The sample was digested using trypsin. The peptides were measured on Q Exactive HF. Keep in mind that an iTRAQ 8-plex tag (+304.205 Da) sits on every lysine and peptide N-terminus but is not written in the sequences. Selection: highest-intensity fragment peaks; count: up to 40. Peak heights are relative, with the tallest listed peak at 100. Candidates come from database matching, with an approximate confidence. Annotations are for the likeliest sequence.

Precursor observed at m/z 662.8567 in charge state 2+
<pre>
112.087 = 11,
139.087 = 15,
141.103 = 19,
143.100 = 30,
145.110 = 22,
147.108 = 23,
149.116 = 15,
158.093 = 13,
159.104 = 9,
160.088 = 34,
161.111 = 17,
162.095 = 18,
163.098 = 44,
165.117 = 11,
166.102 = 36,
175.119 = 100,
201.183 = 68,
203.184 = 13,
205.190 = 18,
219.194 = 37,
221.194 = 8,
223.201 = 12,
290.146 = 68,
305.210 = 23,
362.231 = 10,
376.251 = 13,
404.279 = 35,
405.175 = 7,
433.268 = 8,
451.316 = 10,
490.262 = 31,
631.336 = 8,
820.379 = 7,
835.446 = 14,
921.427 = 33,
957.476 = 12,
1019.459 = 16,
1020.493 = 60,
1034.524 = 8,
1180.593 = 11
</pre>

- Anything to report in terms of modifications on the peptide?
  No reportable modification.

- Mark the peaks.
  Imm-R-NH3 = 112.087; y1-NH3 = 158.093; y1 = 175.119; y2 = 290.146; tag ion = 305.210; b1 = 404.279; y4 = 490.262; y7 = 820.379; b5 = 835.446; y8 = 921.427

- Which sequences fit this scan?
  {"VTSQDLSDR": "confident"}